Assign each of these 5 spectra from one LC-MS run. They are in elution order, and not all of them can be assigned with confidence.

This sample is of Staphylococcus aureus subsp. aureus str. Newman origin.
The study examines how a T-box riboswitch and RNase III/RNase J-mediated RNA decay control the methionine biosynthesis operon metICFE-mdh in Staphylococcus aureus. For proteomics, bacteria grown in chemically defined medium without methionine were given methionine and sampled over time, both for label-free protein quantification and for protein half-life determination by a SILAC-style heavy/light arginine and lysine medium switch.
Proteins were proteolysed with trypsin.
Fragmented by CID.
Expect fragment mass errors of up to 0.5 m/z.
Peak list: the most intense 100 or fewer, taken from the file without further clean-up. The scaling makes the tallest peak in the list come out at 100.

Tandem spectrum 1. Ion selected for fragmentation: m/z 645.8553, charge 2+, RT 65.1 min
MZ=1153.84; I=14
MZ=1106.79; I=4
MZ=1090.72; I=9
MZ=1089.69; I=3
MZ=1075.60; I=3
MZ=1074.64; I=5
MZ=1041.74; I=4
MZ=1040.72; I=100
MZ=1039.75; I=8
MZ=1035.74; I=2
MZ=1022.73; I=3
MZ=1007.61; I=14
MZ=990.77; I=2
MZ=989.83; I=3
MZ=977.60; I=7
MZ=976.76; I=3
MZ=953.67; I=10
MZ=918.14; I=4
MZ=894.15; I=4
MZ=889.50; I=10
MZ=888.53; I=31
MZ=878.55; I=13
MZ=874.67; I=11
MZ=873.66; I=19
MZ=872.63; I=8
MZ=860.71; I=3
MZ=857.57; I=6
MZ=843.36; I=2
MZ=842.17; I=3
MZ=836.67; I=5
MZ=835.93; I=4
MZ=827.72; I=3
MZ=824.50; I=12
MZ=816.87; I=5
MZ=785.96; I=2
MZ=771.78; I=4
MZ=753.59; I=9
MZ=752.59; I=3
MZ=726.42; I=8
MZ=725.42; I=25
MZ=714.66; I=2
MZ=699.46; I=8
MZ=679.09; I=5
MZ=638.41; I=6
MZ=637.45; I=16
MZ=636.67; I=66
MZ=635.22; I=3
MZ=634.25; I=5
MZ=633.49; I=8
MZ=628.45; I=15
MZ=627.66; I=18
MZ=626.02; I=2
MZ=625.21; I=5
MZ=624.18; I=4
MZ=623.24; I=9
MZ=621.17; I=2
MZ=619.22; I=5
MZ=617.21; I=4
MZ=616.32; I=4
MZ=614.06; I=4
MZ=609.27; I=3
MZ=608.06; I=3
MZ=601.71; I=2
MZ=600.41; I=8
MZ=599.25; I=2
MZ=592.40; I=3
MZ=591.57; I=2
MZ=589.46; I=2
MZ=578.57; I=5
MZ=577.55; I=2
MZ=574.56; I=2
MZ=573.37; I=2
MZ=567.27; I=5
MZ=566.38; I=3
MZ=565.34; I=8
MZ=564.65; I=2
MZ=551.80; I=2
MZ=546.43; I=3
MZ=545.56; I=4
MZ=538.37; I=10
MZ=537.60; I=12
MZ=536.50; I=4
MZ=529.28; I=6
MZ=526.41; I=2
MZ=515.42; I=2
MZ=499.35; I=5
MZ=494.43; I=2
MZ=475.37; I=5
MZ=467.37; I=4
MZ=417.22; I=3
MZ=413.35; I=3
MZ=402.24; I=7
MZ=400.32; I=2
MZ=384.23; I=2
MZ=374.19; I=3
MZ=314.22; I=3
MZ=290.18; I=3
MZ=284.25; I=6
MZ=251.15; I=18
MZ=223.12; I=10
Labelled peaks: 284.25 -> y(2), 413.35 -> y(3), 526.41 -> y(4), 753.59 -> y(6), 824.50 -> y(7), 953.67 -> y(8), 1040.72 -> y(9), 1153.84 -> y(10), 251.15 -> b(2), 467.37 -> b(4), 538.37 -> b(5), 878.55 -> b(8), 1007.61 -> b(9), 1106.79 -> b(10), 1022.73 -> y(9)-H2O, 633.49 -> b(6)-H2O, 1089.69 -> b(10)-NH3, 223.12 -> a(2), 636.67 -> precursor-H2O^2+, 1041.74 -> y(9) M+1
Candidate: HISEALNLEVR[+10.0083]
Conf.: almost certain
Error: -0.5 ppm | Observed mass: 1289.696 Da | Order taken from the database: L6-N7

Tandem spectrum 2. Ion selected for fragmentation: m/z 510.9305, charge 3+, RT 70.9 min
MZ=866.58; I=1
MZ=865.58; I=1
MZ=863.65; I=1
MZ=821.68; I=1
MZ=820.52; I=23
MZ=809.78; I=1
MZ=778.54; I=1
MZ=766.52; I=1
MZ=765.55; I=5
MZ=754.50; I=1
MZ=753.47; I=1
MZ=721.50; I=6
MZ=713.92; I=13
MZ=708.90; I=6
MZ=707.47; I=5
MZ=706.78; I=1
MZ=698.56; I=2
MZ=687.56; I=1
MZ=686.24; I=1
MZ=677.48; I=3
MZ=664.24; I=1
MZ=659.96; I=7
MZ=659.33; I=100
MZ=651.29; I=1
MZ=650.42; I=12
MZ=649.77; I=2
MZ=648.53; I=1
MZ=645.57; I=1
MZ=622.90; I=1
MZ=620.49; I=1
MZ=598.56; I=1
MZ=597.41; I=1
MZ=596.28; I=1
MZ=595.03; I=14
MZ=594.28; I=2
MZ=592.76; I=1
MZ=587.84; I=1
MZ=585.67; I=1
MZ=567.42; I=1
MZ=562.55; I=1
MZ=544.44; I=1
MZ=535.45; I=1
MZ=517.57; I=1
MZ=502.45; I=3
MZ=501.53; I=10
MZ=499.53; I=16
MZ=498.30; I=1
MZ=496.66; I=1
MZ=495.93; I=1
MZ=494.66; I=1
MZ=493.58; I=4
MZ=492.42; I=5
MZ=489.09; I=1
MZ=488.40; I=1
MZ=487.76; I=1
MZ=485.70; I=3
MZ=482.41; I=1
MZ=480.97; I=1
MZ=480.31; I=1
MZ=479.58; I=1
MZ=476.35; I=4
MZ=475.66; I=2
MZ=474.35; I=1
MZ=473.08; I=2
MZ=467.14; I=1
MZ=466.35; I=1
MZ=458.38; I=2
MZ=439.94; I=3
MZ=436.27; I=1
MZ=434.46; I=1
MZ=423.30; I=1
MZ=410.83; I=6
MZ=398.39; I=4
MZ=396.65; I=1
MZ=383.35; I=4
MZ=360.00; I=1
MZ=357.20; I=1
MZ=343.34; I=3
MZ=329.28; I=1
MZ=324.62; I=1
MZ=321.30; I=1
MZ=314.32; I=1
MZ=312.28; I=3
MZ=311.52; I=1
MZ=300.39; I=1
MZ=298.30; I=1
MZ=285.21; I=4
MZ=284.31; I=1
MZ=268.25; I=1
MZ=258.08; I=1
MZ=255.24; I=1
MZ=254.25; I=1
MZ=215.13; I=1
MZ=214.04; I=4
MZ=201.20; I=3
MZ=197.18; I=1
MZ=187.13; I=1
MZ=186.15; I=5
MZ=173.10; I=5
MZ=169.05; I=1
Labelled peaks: 595.03 -> y(9)^2+, 659.33 -> y(10)^2+, 708.90 -> y(11)^2+, 214.04 -> b(2), 343.34 -> b(3), 650.42 -> y(10)-H2O^2+, 186.15 -> a(2), 499.53 -> y(4)-H2O or b(8)-NH3^2+
Candidate: NVEYFTEMPVR[+10.0083]K[+8.0142]
Conf.: about even
Observed mass: 1529.770 Da

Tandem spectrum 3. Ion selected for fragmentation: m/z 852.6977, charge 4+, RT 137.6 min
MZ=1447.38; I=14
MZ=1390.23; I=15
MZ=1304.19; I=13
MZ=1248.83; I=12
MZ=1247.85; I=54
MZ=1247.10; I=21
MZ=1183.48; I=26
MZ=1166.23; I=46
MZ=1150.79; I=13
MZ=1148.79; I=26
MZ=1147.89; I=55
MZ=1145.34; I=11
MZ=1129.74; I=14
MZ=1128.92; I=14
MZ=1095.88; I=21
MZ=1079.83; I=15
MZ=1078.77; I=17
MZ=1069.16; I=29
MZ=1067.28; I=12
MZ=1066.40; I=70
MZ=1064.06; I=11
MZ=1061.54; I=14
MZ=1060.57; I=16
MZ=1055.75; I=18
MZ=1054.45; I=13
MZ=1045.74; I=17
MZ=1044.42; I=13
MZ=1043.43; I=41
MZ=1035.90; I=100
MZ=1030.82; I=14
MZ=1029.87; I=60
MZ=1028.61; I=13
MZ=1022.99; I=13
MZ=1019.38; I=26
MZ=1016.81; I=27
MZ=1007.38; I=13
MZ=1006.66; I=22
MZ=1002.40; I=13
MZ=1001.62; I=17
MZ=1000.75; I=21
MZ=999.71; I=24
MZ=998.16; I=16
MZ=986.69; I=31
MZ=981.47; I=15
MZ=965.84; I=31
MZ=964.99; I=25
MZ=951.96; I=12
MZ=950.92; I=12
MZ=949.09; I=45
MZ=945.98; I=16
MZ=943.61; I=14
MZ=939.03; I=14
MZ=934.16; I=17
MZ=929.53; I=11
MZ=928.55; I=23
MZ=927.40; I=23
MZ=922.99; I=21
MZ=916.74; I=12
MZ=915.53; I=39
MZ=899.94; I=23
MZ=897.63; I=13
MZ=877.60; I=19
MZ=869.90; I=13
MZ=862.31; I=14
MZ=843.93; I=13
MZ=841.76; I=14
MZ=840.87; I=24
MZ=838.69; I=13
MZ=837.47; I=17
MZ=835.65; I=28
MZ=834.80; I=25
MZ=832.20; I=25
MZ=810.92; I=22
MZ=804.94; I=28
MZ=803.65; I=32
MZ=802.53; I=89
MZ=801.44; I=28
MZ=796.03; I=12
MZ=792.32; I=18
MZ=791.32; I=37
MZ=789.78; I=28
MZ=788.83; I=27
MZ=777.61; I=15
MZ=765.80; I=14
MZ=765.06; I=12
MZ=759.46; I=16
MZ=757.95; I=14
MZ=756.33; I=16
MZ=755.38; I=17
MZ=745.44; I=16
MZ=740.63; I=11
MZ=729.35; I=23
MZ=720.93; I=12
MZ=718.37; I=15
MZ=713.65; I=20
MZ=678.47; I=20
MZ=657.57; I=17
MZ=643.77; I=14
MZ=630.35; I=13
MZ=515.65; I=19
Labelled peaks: 630.35 -> y(5), 745.44 -> y(6), 802.53 -> y(7), 915.53 -> y(8), 1043.43 -> y(9), 998.16 -> y(17)^2+, 949.09 -> y(26)^3+, 986.69 -> y(27)^3+, 1035.90 -> y(28)^3+, 1147.89 -> b(21)^2+, 1183.48 -> b(22)^2+, 1247.10 -> b(23)^2+, 1066.40 -> y(18)^2+ or b(20)^2+, 803.65 -> y(7) M+1, 1044.42 -> y(9) M+1
Candidate: GFVFLDVGANADAK[+8.0142]PEHLLQYAQLGDIYAQK[+8.0142]
Conf.: almost certain
Error: +2.5 ppm | Observed mass: 3406.762 Da | Order taken from the database: G1-V3, D6-K14, P15-Y21, I27-K31

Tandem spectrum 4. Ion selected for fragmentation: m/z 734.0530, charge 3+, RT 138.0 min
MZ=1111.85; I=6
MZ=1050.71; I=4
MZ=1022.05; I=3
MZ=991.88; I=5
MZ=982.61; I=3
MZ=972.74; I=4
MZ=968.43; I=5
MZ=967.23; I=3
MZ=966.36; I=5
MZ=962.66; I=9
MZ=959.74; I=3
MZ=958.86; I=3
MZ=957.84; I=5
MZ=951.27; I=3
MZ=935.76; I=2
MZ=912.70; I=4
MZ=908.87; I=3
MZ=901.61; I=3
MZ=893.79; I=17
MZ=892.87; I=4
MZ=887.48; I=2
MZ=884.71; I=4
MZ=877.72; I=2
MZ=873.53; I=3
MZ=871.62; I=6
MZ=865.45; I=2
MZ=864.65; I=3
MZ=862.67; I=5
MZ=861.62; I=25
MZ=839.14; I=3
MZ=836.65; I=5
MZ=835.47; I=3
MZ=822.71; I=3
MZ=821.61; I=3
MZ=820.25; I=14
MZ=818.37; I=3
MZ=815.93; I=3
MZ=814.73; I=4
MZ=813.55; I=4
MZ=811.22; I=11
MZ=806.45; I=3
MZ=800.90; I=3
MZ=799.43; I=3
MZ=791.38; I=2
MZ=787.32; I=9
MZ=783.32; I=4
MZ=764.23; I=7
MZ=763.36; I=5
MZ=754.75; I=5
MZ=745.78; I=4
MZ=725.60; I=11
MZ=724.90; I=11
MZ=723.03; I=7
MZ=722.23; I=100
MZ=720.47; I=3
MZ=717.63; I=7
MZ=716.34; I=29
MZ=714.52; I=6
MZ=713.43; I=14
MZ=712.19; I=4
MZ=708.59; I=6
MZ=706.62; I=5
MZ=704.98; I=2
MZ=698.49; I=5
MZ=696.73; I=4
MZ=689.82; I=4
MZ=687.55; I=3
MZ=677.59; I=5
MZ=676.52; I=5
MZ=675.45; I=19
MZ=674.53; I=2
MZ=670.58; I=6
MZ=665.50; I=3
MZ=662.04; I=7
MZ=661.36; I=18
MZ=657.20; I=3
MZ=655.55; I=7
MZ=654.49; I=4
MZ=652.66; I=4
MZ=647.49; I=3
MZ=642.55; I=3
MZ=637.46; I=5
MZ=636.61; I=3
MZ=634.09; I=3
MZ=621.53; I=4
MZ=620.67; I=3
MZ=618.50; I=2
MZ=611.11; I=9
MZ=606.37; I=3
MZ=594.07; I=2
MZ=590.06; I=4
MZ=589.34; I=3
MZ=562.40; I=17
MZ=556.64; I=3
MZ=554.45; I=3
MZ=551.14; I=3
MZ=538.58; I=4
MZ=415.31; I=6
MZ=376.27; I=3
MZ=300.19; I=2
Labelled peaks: 300.19 -> y(2), 415.31 -> y(3), 562.40 -> y(4), 675.45 -> y(5), 861.62 -> y(6), 962.66 -> y(7), 822.71 -> b(8), 935.76 -> b(9), 1050.71 -> b(10), 820.25 -> b(15)^2+, 893.79 -> b(16)^2+, 611.11 -> b(12)-H2O^2+, 811.22 -> b(15)-H2O^2+, 676.52 -> y(5) M+1, 862.67 -> y(6) M+1
Candidate: GAVK[+8.0142]FPITLDSTTWIFDDR[+10.0083]
Conf.: almost certain
Error: +1.9 ppm | Observed mass: 2199.137 Da | Order taken from the database: G1-T8, S11-T12, D18-R19

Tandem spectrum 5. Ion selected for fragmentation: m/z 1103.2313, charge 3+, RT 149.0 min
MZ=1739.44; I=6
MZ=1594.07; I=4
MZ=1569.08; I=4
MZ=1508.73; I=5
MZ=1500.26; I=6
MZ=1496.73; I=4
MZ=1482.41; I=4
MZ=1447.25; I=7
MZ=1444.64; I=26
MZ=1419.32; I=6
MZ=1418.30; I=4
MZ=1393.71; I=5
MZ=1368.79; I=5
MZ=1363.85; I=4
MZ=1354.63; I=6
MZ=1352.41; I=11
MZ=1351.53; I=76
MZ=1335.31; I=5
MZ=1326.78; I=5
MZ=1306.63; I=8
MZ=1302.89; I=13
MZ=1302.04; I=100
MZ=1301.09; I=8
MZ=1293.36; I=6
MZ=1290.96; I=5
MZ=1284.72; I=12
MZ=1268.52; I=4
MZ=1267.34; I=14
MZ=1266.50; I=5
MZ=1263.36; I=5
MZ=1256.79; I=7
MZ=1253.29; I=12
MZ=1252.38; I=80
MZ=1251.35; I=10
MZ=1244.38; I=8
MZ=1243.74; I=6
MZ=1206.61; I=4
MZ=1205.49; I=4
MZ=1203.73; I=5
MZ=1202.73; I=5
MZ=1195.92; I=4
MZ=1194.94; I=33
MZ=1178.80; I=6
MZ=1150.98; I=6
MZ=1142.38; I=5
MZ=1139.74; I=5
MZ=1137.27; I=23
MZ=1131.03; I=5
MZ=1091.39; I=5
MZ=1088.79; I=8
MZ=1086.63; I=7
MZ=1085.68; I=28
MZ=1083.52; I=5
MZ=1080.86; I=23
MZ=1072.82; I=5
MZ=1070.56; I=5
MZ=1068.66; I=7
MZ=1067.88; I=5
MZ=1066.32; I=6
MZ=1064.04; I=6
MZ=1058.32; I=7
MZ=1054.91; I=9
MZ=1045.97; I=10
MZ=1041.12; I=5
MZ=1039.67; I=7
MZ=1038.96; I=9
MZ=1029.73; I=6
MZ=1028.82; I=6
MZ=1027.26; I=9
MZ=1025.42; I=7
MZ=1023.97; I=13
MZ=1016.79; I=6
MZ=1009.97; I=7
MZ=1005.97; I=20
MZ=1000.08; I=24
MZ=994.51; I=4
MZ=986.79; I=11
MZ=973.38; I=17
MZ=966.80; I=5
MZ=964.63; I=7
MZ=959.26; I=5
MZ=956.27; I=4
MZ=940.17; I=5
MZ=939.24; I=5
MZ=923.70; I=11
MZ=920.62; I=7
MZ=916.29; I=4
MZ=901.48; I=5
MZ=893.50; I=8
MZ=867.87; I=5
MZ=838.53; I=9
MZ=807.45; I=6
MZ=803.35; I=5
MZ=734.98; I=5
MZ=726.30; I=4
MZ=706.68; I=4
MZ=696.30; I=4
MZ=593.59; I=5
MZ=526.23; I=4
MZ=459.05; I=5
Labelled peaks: 838.53 -> y(8), 1088.79 -> y(10), 923.70 -> y(17)^2+, 973.38 -> y(18)^2+, 1023.97 -> y(19)^2+, 1080.86 -> y(20)^2+, 1137.27 -> y(21)^2+, 1194.94 -> y(22)^2+, 1252.38 -> y(23)^2+, 1302.04 -> y(24)^2+, 1351.53 -> y(25)^2+, 1005.97 -> y(28)^3+, 1444.64 -> b(13)-H2O or y(27)^2+
Candidate: YEQGEVVDDINTVIDDLVSDHIATGELLVK[+8.0142]
Conf.: almost certain
Error: +3.7 ppm | Observed mass: 3306.672 Da | Order taken from the database: Y1-E2, Q3-E5, I14-D20, H21-I22, A23-K30